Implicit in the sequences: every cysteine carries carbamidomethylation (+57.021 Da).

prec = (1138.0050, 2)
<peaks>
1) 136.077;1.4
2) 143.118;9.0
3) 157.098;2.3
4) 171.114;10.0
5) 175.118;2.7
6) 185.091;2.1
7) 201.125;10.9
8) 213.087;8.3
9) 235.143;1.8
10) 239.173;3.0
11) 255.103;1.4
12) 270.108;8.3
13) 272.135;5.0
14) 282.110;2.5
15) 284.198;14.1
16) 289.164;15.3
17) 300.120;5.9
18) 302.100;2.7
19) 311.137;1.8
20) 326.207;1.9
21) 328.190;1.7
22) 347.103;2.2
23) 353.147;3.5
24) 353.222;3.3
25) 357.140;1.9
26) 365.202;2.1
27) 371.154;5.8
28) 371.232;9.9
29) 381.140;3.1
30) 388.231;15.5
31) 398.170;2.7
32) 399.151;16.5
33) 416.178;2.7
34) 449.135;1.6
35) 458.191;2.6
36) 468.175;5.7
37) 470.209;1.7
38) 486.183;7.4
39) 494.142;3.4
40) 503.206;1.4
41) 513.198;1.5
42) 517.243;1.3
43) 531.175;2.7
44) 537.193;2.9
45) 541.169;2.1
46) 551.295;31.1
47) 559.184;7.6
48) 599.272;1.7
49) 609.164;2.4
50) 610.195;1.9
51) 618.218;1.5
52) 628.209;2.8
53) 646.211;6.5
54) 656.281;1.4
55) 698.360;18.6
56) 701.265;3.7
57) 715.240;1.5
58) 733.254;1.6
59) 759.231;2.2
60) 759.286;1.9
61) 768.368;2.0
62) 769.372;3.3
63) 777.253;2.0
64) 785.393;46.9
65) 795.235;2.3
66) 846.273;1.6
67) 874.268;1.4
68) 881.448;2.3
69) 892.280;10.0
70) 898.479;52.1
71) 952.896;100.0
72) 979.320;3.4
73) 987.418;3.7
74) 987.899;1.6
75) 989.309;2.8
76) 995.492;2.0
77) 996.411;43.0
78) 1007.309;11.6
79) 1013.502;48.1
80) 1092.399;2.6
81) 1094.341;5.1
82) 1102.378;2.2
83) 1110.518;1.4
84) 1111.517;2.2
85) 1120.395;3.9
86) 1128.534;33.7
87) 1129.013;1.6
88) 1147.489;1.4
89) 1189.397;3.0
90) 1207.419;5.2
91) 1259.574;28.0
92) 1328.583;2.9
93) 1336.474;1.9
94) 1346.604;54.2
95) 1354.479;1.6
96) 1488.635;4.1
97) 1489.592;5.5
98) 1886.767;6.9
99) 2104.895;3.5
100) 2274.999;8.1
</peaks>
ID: AVISPDGECSMDDLSFYVNR
Confidence: confident
PTMs: only the fixed ones
Formula: C96H147N25O35S2
Error: +1.0 ppm
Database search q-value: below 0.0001
Protein match: A-kinase anchoring protein 4 (AKAP4, A0A286ZWH7)
Residues: 210-229
Precursor neutral mass: 2273.995 Da
Residues whose order the peaks leave open: A1-V2, P5-E8
Fragment matches: 136.077 (imm(Y)) | 143.118 (a2) | 157.098 (int SP-CO) | 171.114 (b2) | 175.118 (y1) | 185.091 (int SP) | 201.125 (int IS) | 213.087 (int PD) | 270.108 (int PDG) | 272.135 (y2-NH3) | 282.110 (int SPD-H2O) | 284.198 (b3) | 289.164 (y2) | 300.120 (int SPD) | 302.100 (int DGE) | 311.137 (int FY) | 347.103 (int GEC) | 353.222 (b4-H2O) | 357.140 (int SPDG) | 371.232 (b4) | 388.231 (y3) | 398.170 (int SFY) | 399.151 (int PDGE) | 449.135 (int SMDD) | 494.142 (int CSMD) | 551.295 (y4) | 559.184 (int PDGEC) | 646.211 (int PDGECS) | 698.360 (y5) | 768.368 (y6-NH3) | 769.372 (b8) | 785.393 (y6) | 881.448 (y7-NH3) | 898.479 (y7) | 952.896 (y16 2+) | 987.899 (y17-NH3 2+) | 995.492 (y8-H2O) | 996.411 (y17 2+) | 1013.502 (y8) | 1110.518 (y9-H2O) | 1111.517 (y9-NH3) | 1128.534 (y9) | 1129.013 (p-H2O 2+) | 1147.489 (b11) | 1259.574 (y10) | 1328.583 (y11-H2O) | 1346.604 (y11) | 1488.635 (y12-H2O) | 1886.767 (y16-H2O) | 2104.895 (y18) | 2274.999 (p)

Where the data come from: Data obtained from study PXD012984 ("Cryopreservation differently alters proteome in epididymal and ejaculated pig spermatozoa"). Species: Sus scrofa domesticus. Experimental condition: material: spermatozoa. Proteolysis: trypsin. The instrument in this experiment was TripleTOF 5600.